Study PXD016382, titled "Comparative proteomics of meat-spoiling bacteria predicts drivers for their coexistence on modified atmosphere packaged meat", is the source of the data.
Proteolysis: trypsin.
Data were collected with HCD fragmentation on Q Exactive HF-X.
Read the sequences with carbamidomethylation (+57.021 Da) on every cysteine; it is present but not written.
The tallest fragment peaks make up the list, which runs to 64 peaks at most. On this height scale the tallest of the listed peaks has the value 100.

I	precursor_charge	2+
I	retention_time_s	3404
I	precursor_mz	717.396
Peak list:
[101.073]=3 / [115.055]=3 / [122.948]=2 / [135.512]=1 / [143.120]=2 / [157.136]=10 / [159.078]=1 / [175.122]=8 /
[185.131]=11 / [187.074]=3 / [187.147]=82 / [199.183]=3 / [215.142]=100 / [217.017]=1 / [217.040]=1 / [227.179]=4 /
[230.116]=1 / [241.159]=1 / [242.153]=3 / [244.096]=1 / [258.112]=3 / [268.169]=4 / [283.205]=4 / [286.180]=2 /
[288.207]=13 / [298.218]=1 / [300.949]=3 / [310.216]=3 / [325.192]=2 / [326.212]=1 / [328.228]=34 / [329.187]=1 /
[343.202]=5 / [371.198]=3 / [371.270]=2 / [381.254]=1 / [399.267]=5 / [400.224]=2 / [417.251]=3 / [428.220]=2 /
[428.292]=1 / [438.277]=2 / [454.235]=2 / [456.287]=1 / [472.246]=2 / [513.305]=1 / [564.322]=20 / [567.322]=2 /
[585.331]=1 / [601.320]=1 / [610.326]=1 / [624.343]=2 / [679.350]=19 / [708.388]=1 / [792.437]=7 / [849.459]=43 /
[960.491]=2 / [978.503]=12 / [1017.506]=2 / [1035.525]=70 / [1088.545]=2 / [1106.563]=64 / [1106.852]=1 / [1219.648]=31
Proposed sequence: TLLAGEGIDFEIR (prob. 0.99)
Share of listed intensity explained: 92%
Backbone bonds with an ion: 11 of 12
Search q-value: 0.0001
Taxon: Brochothrix thermosphacta
Neutral mass: 1432.777 Da
Residues whose order the peaks leave open: T1-L2
Fragment annotation: 157.136 int(LA-CO), 159.078 int(GE-CO), 175.122 y1, 185.131 int(LA), 187.074 int(GE), 187.147 a2, 199.183 int(LL-CO), 215.142 b2, 227.179 int(LL), 242.153 int(LAG), 244.096 int(GEG), 258.112 int(AGE), 288.207 y2, 298.218 int(LLA), 310.216 b3-H2O, 328.228 b3, 371.198 int(LAGE), 371.270 a4, 381.254 b4-H2O, 399.267 b4, 400.224 y3-NH3, 417.251 y3, 428.292 a5, 438.277 b5-H2O, 456.287 b5, 564.322 y4, 567.322 b6-H2O, 585.331 b6, 601.320 y11-H2O++, 610.326 y11++, 624.343 b7-H2O, 679.350 y5, 708.388 p-H2O++, 792.437 y6, 849.459 y7, 960.491 y8-H2O, 978.503 y8, 1017.506 y9-H2O, 1035.525 y9, 1088.545 y10-H2O, 1106.563 y10, 1219.648 y11